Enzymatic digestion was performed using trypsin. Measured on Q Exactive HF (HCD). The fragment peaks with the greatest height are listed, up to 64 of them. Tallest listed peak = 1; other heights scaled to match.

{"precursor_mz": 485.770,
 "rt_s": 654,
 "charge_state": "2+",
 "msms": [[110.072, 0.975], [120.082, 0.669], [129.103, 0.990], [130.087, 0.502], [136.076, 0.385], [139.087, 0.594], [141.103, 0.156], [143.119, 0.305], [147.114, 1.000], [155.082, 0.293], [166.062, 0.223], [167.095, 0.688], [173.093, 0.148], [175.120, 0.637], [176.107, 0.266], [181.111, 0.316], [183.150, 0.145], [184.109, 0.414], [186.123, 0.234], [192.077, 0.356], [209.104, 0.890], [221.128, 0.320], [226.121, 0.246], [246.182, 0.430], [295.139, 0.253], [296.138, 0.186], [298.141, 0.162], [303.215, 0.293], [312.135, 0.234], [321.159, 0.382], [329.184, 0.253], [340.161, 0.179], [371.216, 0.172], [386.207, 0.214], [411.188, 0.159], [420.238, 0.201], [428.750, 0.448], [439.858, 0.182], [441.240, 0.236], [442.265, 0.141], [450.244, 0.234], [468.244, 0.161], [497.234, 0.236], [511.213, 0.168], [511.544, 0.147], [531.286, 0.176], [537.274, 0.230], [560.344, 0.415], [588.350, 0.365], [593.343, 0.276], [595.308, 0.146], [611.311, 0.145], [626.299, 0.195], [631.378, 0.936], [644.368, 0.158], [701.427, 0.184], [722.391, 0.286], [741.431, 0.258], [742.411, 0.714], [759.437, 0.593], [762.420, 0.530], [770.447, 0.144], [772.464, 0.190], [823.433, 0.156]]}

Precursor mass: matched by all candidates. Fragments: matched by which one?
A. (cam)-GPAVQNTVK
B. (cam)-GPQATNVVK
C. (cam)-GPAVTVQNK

Option B.

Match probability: 0.90
Assignments: 129.103 = y1-H2O, 130.087 = y1-NH3, 147.114 = y1, 184.109 = a2, 246.182 = y2, 340.161 = b3, 371.216 = y7-H2O(2+), 386.207 = int ATNV, 420.238 = y8-NH3(2+), 428.750 = y8(2+), 442.265 = y4-NH3, 560.344 = y5, 626.299 = b6, 631.378 = y6, 741.431 = y7-H2O, 742.411 = y7-NH3, 759.437 = y7